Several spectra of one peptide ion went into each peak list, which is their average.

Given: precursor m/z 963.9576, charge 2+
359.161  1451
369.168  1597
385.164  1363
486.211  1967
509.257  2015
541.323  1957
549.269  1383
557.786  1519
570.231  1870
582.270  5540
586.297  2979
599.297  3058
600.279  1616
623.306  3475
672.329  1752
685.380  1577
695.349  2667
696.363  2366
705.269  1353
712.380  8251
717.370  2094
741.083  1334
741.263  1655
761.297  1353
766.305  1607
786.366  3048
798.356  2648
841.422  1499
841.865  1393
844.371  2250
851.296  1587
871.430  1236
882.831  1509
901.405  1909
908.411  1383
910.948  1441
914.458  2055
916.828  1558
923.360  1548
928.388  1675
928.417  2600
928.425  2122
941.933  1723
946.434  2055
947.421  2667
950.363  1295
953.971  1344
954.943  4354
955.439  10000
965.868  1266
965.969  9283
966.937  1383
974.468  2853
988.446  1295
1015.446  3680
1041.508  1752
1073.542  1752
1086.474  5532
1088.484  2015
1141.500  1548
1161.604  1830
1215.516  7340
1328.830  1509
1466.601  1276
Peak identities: 955.439 [precursor-NH3 2+]; 712.380 [b6]; 1215.516 [y10]; 582.270 [b5-NH3]; 1086.474 [y9]; 954.943 [precursor-H2O 2+]; 1015.446 [y8]; 623.306 [y5]; 599.297 [b5]; 786.366 [y6]; 695.349 [b6-NH3]; 696.363 [b6-NH3 M+1]; 509.257 [y4]; 901.405 [y7]; 841.422 [b7]
Shortlist:
  QILDEIEANDYNNFTK (confident, 99%)
PTMs: none
Theoretical neutral mass: 1925.9007 Da
Share of listed intensity explained: 41%

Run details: The sample was taken from Zea mays. The technique used to fragment the peptides was CID.